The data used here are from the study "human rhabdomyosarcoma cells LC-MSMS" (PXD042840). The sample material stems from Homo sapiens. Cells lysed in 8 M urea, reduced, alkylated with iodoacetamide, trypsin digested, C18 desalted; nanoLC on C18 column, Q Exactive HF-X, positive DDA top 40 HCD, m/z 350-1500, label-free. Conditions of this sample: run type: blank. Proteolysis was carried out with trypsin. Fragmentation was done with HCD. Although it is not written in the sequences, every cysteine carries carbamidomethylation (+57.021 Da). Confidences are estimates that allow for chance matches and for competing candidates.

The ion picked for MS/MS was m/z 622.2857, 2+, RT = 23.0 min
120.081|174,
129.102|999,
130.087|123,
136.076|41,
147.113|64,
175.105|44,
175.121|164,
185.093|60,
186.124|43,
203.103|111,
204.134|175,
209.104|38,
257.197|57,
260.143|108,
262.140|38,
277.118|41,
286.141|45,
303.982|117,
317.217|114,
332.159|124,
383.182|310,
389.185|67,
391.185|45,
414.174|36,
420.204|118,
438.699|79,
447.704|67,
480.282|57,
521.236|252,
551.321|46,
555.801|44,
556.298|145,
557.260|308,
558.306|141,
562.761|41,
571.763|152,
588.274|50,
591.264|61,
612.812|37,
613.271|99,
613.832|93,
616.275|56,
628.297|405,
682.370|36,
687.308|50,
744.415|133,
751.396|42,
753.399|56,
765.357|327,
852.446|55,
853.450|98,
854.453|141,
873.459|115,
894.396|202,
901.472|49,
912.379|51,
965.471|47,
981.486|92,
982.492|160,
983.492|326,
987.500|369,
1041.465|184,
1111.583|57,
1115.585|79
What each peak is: y1 +R = 175.12; y3 +NM = 420.20; y4 +H = 557.26; y5 +A = 628.30; y6 +H = 765.36; y6++ = 383.18; y7 +E = 894.40; y7++ = 447.70; y8 +F = 1041.47; y8++ = 521.24; y9++ +T = 571.76; b2 +TT = 203.10; b5 +FEH = 616.28; b6 +A = 687.31; y7-H2O++ = 438.70; y9-H2O++ = 562.76; b2-H2O = 185.09; b3-H2O = 332.16; a2 = 175.11; a5 = 588.27; p-H2O++ = 613.27; internal-HA = 209.10; internal-FE = 277.12; internal-FEH = 414.17; immonium F = 120.08
First choice: TTFEHAHNMR
Confidence: very high, 99%
Modified residues: none; Molecular formula: C52H78N18O16S; Calculated mass: 1242.5564 Da; Mass error: +0.4 ppm; Share of listed intensity explained: 43%; Precursor neutral mass: 1242.557 Da